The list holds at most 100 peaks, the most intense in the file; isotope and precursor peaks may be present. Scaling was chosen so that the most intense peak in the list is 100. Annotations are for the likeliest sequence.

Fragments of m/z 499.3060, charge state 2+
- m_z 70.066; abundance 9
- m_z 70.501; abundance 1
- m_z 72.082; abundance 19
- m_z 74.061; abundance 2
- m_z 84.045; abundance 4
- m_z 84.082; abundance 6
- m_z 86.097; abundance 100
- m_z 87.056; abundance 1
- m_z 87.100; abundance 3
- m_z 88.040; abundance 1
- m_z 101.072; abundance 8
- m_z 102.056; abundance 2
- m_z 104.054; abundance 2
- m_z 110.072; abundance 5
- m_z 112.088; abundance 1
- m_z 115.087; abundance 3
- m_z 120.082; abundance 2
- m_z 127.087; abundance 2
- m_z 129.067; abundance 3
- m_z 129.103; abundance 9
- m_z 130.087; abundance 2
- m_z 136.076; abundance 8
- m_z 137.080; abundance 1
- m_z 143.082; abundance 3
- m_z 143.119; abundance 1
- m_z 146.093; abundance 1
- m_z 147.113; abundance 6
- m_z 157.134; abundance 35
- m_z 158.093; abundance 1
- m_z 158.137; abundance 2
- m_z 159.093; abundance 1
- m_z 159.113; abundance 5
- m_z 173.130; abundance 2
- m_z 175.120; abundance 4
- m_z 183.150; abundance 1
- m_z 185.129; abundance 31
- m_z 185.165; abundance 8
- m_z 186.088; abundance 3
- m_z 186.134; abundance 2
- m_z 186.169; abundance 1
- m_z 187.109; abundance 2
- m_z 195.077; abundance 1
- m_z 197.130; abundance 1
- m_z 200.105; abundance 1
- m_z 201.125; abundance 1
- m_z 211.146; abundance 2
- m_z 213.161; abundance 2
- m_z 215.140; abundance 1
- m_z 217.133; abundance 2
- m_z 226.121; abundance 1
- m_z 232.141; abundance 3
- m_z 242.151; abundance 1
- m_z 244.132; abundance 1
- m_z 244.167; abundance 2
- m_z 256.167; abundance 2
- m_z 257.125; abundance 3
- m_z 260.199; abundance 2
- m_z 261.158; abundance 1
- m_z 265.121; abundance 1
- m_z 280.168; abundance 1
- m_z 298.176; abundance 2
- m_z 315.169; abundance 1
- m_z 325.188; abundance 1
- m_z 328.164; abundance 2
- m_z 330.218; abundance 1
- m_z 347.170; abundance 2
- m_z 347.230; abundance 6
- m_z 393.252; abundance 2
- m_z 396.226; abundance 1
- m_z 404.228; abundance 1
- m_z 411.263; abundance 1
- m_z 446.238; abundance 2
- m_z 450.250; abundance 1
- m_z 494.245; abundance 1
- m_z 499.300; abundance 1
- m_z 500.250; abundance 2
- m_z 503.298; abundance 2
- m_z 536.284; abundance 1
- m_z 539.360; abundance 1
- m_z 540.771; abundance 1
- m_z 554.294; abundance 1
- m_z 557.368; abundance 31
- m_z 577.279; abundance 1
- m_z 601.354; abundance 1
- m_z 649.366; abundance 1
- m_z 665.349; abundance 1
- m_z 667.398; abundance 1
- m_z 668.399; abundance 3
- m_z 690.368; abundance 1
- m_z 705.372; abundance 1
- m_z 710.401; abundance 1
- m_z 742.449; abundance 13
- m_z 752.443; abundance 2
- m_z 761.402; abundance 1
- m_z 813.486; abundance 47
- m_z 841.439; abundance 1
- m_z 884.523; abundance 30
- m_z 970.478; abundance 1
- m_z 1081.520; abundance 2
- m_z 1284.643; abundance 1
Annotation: 147.113 is y1, 260.199 is y2, 347.230 is y3, 557.368 is y5, 742.449 is y7, 813.486 is y8, 884.523 is y9, 185.129 is b2, 256.167 is b3, 129.103 is y1-18, 130.087 is y1-17, 539.360 is y5-18, 668.399 is y6-17, 157.134 is a2, 115.087 is internal AA-28, 129.067 is internal AG, 143.082 is internal AA, 158.093 is internal GQ-28, 173.130 is internal LS-28, 183.150 is internal PL-28, 186.088 is internal GQ, 200.105 is internal AAG, 201.125 is internal LS, 211.146 is internal PL, 226.121 is internal QP, 257.125 is internal AGQ, 280.168 is internal PLS-18, 298.176 is internal PLS, 328.164 is internal AAGQ, 396.226 is internal GQPL, 411.263 is internal PLSI, 70.066 is P immonium, 84.045 is Q-17 immonium, 84.082 is K-17 immonium, 86.097 is L/I immonium, 101.072 is Q immonium, 87.100 is L/I immonium 13C, 158.137 is a2 13C, 186.134 is b2 13C
Top hit: IAAGQPLSIK [almost certain]
PTMs: none
Chemical formula: C45H80N12O13
Precursor error: +0.7 ppm
Matched intensity: 76%
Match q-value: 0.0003
Measured neutral mass: 996.597 Da
Order taken from the database: G4-Q5, P6-L7

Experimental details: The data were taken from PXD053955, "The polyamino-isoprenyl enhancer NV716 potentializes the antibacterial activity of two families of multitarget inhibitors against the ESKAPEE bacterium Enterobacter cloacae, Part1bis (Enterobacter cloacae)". The biological source of the sample is Enterobacter cloacae. Protein digestion was performed with trypsin. Acquisition instrument: Q Exactive Plus. These are deconvoluted peaks, so an ion of higher charge, the precursor included, can appear at its 1+ m/z.